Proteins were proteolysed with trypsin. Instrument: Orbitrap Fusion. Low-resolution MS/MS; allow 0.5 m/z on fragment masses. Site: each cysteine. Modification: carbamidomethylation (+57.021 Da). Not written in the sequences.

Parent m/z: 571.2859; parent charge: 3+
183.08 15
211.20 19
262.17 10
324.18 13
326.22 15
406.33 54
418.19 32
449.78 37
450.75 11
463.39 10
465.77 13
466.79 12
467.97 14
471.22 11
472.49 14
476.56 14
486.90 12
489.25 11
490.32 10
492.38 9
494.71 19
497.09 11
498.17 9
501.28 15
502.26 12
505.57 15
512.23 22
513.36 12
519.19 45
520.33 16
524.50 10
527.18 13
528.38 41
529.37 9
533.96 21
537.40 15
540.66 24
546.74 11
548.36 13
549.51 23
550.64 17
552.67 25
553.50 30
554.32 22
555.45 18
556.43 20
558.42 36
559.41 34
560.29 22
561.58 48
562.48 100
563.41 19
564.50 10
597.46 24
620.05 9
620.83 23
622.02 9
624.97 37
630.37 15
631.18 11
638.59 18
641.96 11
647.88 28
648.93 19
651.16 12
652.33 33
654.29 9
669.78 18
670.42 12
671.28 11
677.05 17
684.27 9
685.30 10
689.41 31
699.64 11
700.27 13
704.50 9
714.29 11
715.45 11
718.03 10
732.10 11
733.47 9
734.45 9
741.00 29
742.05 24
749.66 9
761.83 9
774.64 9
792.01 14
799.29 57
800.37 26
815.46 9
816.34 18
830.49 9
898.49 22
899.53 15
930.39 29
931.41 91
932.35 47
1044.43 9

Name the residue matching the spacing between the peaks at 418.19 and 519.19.
Peak-to-peak difference 101.00; matches threonine (T), residue mass 101.05.

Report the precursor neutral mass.
That works out to 1710.836 Da: (m/z − 1.00728) × 3.

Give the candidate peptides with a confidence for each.
VDDHIGIAMAGLTADGR
How sure: high, 99%

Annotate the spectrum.
y4 at 418.19, y5 at 519.19, y7 at 689.41, y15++ at 749.66, b10++ at 512.23, b12++ at 597.46, b13++ at 647.88, y5 isotope at 520.33

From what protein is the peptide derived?
Proteasome subunit alpha type (KP509_06G076500, A0A8T2UHY3), residues 66 to 82.

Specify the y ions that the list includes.
y4, y5, y7 and y15.

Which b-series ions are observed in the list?
b10, b12 and b13.